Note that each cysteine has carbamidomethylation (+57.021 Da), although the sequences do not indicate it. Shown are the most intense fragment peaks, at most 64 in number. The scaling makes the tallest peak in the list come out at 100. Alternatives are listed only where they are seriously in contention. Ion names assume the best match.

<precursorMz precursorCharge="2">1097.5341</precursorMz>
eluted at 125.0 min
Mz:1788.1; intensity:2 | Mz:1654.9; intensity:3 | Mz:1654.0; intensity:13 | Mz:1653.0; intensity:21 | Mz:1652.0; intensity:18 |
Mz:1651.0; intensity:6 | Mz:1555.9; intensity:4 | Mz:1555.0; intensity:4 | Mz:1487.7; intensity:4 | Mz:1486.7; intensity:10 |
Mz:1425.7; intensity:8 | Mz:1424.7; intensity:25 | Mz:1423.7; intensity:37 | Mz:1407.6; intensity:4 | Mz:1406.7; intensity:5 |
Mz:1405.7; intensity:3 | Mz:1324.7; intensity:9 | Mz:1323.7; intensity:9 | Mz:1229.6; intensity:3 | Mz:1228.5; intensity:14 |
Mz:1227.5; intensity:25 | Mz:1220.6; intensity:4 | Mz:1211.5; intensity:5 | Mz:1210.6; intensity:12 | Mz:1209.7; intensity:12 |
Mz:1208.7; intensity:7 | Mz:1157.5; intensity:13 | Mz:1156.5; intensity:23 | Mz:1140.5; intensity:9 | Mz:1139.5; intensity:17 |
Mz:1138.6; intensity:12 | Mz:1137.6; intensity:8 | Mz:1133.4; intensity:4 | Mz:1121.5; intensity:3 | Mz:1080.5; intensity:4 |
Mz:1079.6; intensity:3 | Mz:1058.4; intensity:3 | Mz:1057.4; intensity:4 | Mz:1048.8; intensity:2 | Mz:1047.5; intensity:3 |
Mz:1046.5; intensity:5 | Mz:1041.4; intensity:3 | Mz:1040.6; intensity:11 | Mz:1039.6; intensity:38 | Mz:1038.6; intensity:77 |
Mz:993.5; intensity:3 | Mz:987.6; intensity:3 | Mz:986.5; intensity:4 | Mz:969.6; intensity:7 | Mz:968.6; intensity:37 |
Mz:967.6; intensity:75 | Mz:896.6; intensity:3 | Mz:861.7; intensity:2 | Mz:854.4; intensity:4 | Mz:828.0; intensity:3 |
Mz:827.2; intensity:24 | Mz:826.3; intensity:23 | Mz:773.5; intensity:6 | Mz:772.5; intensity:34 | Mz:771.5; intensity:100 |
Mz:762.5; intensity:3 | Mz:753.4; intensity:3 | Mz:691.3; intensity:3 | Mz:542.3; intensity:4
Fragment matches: 771.5 y7, 967.6 y9 +PV, 1038.6 y10 +A, 1137.6 y11 +V, 1208.7 y12 +A, 1323.7 y13 +D, 1486.7 y14 +Y, 986.5 b8, 1057.4 b9 +A, 1156.5 b10 +V, 1227.5 b11 +A, 1324.7 b12 +P, 1423.7 b13 +V, 753.4 y7-H2O, 691.3 b6-NH3, 854.4 b7-NH3, 1138.6 b10-H2O, 1139.5 b10-NH3, 1209.7 b11-H2O, 1405.7 b13-H2O, 1406.7 b13-NH3, 772.5 y7 M+1, 968.6 y9 M+1, 987.6 b8 M+1, 1039.6 y10 M+1, 1058.4 b9 M+1, 1140.5 b10-NH3 M+1, 1157.5 b10 M+1, 1228.5 b11 M+1, 1407.6 b13-NH3 M+1, 1424.7 b13 M+1, 1487.7 y14 M+1
Assignment: YNEMGLYDAVAPVPPGIMTR
Assignment confidence: fairly confident, 90%
Formula: C98H152N24O29S2
Theoretical neutral mass: 2193.0598 Da
Intensity explained: 74%
Backbone bonds with an ion: 8 of 19
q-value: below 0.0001
Residues whose order the peaks leave open: Y1-L6, P14-R20

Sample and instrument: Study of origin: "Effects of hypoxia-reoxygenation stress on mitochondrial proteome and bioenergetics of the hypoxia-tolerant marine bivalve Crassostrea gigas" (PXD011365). Sample origin: Magallana gigas. Sample details: material: gill mitochondria; extract: phosphoprotein-enriched mitochondrial proteins. Digest: trypsin. Fragmentation technique: CID. Fragment masses are of low resolution, good to about 0.5 m/z.